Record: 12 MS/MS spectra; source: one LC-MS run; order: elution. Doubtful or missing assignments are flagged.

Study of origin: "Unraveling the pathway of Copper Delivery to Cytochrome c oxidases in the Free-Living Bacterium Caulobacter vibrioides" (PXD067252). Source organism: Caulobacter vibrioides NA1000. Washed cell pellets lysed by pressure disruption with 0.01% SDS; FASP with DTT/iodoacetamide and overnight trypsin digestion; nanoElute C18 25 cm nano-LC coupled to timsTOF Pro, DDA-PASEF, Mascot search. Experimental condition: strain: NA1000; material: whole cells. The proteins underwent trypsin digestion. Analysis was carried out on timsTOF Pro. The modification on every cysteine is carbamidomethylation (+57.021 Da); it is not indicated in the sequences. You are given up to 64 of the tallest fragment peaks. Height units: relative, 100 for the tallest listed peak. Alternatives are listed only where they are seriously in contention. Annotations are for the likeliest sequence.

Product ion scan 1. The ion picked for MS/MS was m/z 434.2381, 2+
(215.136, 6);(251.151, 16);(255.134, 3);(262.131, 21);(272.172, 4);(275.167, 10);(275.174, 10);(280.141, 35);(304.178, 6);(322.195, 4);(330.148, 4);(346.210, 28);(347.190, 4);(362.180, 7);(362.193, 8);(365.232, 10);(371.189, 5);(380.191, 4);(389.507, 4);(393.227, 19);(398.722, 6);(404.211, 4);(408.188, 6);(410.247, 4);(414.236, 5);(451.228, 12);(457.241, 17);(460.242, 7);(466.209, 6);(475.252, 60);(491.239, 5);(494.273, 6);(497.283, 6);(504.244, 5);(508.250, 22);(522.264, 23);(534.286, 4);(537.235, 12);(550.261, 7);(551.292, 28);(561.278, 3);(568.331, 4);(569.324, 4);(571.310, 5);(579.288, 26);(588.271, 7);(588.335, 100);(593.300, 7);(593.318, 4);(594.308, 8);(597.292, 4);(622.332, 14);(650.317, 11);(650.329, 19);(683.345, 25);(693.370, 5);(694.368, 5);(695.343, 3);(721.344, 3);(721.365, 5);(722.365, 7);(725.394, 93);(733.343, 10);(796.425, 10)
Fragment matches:
y3 275.174
y4 346.210
y5 475.252
y6 588.335
y7 725.394
y8 796.425
y8++ 398.722
b3 280.141
b4 393.227
b5 522.264
b6 593.300
b7 650.329
b8 721.365
y5-H2O 457.241
y6-NH3 571.310
b3-H2O 262.131
a4 365.232
a5 494.273
a7 622.332
a8 693.370
HL internal 251.151
HLE internal 380.191
AHLE internal 451.228
Candidates, best first:
#1 AAHLEAGAK | 99%

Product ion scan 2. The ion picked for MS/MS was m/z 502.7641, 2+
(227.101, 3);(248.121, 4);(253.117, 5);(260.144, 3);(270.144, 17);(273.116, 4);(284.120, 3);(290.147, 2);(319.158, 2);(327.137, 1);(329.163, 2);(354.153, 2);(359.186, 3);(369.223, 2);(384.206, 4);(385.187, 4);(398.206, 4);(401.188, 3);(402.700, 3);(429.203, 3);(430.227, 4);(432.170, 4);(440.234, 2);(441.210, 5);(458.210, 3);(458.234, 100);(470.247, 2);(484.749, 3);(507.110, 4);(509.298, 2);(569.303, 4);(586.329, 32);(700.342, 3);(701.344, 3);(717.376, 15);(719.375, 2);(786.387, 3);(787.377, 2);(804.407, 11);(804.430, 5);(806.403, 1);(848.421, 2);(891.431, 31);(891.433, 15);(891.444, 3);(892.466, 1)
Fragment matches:
y2 290.147
y4 458.234
y5 586.329
y6 717.376
y6++ 359.186
y7 804.407
y7++ 402.700
y8 891.433
y2-NH3 273.116
y4-H2O 440.234
y4-NH3 441.210
y5-NH3 569.303
y6-NH3 700.342
y7-H2O 786.387
y7-NH3 787.377
b3-H2O 270.144
b4-H2O 401.188
MK internal 260.144
Candidates, best first:
#1 LSSMKPADR | 99%

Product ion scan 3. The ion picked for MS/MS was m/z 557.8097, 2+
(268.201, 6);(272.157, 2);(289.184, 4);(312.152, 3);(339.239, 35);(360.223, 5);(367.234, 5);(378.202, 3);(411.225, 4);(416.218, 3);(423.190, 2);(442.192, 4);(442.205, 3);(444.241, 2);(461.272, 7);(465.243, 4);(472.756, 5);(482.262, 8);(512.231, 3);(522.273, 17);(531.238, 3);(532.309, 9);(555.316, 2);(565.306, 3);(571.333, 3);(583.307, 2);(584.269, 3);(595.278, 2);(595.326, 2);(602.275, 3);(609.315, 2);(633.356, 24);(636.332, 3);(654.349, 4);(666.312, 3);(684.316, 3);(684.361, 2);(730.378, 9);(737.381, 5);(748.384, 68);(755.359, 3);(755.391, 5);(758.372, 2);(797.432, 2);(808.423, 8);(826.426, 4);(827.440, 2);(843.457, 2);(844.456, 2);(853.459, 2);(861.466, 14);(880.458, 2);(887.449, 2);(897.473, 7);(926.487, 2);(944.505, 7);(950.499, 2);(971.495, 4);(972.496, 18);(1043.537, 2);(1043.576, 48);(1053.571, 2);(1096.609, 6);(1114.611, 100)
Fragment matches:
y3 289.184
y4 360.223
y5 461.272
y6 532.309
y7 633.356
y8 748.384
y9 861.466
y10 944.505
y10++ 472.756
y11 1043.576
b4 367.234
b5 482.262
b6 583.307
b7 654.349
b8 755.391
b9 826.426
b10 897.473
y3-NH3 272.157
y5-NH3 444.241
y8-H2O 730.378
y9-H2O 843.457
y10-H2O 926.487
b6-H2O 565.306
b7-H2O 636.332
b8-H2O 737.381
b9-H2O 808.423
b11-H2O 950.499
a4 339.239
a6 555.316
precursor 1114.611
VT(-18.01)LD internal 411.225
Candidates, best first:
#1 AVT(-18.01)LDTATAAAK | 90%

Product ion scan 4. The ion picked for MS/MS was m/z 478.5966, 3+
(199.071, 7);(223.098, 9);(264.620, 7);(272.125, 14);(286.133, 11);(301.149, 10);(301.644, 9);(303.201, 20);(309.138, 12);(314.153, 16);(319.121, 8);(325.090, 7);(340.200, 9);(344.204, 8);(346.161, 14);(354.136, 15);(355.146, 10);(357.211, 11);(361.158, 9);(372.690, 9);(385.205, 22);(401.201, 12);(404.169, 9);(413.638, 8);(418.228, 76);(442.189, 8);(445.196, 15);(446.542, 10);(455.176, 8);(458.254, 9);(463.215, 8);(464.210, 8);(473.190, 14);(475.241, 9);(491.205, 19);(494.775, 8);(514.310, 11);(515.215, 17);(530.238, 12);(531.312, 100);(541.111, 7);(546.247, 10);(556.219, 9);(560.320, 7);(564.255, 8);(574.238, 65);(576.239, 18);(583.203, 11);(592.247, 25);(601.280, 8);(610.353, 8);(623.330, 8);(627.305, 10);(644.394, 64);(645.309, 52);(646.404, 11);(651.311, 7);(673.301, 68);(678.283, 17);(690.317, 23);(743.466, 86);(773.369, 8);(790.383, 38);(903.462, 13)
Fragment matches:
y3 303.201
y4 418.228
y5 531.312
y6 644.394
y7 743.466
b3 354.136
b4 491.205
b5 592.247
b6++ 346.161
b7 790.383
b8 903.462
y4-NH3 401.201
b2-H2O 199.071
b4-H2O 473.190
b5-H2O 574.238
b6-H2O 673.301
a5 564.255
DGV internal 272.125
IDGV internal 385.205
HHTV internal 475.241
Candidates, best first:
#1 ESHHTVVLIDGVK | 99%

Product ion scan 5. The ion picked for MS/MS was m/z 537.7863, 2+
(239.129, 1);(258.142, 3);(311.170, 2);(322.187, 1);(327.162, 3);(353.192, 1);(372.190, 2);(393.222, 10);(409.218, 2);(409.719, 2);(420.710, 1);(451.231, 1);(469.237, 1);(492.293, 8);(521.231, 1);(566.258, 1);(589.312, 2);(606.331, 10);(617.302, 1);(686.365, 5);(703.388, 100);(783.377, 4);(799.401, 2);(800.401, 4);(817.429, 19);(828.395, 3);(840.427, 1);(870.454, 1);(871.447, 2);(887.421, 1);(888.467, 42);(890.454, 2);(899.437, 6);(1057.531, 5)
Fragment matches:
y2 322.187
y3 393.222
y4 492.293
y5 606.331
y6 703.388
y7 817.429
y7++ 409.218
y8 888.467
b3 258.142
b4 372.190
b5 469.237
y5-NH3 589.312
y6-NH3 686.365
y7-NH3 800.401
y8-NH3 871.447
b5-H2O 451.231
b6-NH3 566.258
PNV internal 311.170
Candidates, best first:
#1 SVANPNVAFR | 99%

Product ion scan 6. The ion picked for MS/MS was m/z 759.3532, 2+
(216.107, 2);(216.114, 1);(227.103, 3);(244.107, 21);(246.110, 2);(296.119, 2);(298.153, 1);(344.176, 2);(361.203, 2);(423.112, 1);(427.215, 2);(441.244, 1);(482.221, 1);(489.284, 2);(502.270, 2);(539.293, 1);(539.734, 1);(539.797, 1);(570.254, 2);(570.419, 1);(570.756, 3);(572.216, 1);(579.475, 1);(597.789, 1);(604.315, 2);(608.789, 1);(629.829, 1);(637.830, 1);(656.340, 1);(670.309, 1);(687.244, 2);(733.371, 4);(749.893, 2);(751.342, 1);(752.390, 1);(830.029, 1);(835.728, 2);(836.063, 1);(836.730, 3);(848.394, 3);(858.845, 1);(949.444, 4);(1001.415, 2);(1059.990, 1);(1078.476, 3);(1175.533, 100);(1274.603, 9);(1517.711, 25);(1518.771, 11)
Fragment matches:
y2 361.203
y3 489.284
y4 604.315
y5 733.371
y6 848.394
y7 949.444
y8 1078.476
y8++ 539.734
y9 1175.533
y10 1274.603
b2 244.107
b6 670.309
y2-NH3 344.176
b10-H2O++ 570.254
b10-NH3++ 570.756
a2 216.114
PE internal 227.103
VPET internal 427.215
PETDE internal 572.216
PETDED internal 687.244
Candidates, best first:
#1 GWVPETDEDKWR | 99%

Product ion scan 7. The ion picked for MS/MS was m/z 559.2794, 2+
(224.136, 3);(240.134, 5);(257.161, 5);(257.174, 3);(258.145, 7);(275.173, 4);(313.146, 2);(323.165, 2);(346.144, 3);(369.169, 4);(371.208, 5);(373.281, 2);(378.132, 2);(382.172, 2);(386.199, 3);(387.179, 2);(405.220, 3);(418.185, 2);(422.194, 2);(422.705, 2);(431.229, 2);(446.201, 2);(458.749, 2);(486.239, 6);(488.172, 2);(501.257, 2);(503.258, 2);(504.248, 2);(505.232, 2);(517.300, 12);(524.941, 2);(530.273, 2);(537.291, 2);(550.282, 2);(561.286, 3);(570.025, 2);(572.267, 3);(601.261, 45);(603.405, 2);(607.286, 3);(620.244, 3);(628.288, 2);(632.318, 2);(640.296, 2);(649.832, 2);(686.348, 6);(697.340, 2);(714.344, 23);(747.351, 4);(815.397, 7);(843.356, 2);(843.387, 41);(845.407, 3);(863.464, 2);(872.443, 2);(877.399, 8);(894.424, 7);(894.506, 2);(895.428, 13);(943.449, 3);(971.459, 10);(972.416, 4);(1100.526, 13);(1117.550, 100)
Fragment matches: none
Candidates, best first: no peptide assigned

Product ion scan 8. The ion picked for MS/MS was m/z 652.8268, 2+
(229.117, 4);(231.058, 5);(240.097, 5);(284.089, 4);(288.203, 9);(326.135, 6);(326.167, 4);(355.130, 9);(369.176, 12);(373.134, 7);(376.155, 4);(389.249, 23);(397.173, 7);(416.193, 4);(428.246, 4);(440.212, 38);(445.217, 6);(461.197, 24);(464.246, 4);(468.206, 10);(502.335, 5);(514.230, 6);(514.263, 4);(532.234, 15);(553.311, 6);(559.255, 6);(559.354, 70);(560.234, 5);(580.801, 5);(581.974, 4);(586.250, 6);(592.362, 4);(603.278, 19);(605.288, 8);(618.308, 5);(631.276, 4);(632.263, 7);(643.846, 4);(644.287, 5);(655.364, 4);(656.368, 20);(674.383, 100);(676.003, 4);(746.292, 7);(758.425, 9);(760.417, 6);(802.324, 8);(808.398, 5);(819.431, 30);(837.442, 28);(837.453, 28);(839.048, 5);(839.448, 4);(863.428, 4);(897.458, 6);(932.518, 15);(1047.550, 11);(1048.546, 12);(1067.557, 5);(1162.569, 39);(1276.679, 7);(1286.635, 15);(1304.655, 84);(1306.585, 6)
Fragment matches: none
Candidates, best first: unidentified

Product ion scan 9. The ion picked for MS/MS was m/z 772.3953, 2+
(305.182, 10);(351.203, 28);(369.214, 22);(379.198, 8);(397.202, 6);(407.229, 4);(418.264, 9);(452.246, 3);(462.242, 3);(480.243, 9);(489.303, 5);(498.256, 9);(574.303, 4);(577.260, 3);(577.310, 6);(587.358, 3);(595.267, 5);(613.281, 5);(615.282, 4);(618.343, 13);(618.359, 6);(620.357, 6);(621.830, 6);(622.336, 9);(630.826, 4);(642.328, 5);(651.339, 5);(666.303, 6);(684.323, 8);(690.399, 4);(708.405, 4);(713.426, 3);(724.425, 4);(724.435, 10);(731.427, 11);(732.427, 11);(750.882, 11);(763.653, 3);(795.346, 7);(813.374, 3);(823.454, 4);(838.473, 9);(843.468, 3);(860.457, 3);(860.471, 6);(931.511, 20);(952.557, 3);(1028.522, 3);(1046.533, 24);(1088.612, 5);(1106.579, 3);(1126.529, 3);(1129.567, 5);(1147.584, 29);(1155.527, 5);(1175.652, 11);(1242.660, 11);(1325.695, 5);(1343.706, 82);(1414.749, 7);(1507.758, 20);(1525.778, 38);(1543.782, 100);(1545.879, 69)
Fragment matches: none
Candidates, best first: no confident match

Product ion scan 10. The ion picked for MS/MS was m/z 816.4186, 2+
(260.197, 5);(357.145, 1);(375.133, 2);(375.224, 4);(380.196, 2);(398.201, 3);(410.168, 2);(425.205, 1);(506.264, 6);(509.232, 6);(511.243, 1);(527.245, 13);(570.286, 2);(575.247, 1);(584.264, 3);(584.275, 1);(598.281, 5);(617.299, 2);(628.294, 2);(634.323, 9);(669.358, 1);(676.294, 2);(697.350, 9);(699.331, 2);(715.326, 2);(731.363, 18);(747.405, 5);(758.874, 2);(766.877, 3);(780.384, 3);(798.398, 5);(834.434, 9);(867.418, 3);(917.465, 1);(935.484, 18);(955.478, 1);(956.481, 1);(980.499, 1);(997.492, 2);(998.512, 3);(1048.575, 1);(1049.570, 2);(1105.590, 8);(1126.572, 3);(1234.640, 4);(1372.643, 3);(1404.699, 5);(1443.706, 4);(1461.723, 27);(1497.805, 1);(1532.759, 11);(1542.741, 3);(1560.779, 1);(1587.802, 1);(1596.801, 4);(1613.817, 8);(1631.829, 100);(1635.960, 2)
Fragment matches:
y2 260.197
y3 375.224
y4 506.264
y5 634.323
y6 747.405
y7 834.434
y8 935.484
y9 1048.575
y10 1105.590
y11 1234.640
y13 1404.699
y14 1461.723
y14++ 731.363
y15 1532.759
y15++ 766.877
b5 398.201
b6 527.245
b7 584.264
b8 697.350
b9 798.398
b11 998.512
b12 1126.572
b14 1372.643
y5-NH3 617.299
y8-H2O 917.465
y14-H2O 1443.706
b5-H2O 380.196
b6-H2O 509.232
b9-H2O 780.384
b10-H2O 867.418
b11-H2O 980.499
a8 669.358
precursor 1631.829
QMD internal 375.133
Candidates, best first:
#1 VAGT(-18.01)SEGLTSLQMDIK | 50%
#2 VAGTS(-18.01)EGLTSLQMDIK | 40%

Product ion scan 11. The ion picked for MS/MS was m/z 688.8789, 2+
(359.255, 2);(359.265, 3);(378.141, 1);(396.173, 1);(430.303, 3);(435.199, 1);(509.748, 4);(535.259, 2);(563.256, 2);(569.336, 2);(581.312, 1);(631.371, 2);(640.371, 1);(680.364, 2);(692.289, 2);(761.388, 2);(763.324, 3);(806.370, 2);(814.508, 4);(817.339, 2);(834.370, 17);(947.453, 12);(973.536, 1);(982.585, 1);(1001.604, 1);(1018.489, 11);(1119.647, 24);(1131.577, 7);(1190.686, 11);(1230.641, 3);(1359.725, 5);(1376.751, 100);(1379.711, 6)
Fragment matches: none
Candidates, best first: no confident match

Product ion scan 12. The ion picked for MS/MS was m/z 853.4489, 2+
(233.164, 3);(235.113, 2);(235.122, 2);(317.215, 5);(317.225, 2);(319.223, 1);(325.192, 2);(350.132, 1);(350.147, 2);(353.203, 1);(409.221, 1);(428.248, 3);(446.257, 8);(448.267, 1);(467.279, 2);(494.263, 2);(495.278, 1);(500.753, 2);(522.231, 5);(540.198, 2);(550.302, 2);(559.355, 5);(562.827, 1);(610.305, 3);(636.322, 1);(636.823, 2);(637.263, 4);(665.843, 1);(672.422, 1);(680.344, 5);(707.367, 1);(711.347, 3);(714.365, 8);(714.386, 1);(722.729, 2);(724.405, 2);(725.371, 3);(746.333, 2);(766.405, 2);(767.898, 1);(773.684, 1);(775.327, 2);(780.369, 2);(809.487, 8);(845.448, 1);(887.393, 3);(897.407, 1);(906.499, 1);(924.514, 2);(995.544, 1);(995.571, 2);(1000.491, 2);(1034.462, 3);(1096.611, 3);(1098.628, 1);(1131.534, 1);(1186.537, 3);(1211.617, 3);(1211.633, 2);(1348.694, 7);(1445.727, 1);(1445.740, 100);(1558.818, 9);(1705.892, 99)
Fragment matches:
y3 317.215
y4 446.257
y5 559.355
y6 672.422
y7 809.487
y8 924.514
y9 995.544
y10 1096.611
y11 1211.633
y12 1348.694
y13 1445.740
y14 1558.818
b4 495.278
b5 610.305
b6 711.347
b8 897.407
b9 1034.462
y4-H2O 428.248
y8-H2O 906.499
y12-H2O++ 665.843
y13-H2O++ 714.365
a2 233.164
a4 467.279
precursor 1705.892
PHD internal 350.147
PHDTA internal 522.231
Candidates, best first:
#1 FLPHDTADHIIEGLK | 99%